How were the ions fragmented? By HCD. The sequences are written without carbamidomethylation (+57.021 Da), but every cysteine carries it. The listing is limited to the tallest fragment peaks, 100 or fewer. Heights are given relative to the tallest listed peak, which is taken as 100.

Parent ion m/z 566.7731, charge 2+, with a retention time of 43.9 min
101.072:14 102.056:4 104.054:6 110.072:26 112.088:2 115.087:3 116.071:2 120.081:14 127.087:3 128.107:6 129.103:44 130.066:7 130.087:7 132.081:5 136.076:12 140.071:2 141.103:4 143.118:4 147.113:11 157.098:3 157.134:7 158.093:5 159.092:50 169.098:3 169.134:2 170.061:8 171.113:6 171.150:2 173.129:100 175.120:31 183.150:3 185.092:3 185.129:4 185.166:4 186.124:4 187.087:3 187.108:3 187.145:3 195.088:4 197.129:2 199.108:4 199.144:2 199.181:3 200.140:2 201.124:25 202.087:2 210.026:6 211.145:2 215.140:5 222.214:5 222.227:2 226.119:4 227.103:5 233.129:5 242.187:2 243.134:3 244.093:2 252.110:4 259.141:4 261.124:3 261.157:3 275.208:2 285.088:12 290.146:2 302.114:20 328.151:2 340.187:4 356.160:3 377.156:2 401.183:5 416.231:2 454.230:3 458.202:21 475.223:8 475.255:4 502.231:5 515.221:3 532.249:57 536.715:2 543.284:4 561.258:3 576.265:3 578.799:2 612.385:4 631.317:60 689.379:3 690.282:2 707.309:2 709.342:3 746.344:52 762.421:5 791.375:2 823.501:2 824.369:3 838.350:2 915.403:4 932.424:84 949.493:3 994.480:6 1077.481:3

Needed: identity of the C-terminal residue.
R, arginine.

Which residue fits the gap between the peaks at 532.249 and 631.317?
The residue matching the gap of 99.068 is valine (V), residue mass 99.068.

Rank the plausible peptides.
TVWDVGGQDR
Probability: 0.99

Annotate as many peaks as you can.
m/z 173.129: a2
m/z 932.424: y8
m/z 631.317: y6
m/z 532.249: y5
m/z 746.344: y7
m/z 159.092: Imm-W
m/z 129.103: VG-28 internal
m/z 175.120: y1
m/z 201.124: b2
m/z 458.202: y4-17
m/z 302.114: WD internal
m/z 101.072: Imm-Q
m/z 475.223: y4
m/z 502.231: b4
m/z 401.183: y3-17
m/z 158.093: y1-17
m/z 915.403: y8-17
m/z 515.221: y5-17
m/z 157.098: VG internal
m/z 112.088: Imm-R-17
m/z 244.093: QD internal
m/z 290.146: y2

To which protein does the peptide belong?
ADP-ribosylation factor 4 (ARF4, P18085), residues 64 to 73.

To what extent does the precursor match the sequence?
theoretical_mz=566.7727; error=+0.7 ppm.

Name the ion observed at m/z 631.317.
The ion observed at m/z 631.317 is y6. It represents the last 6 residues (VGGQDR), charge 1+.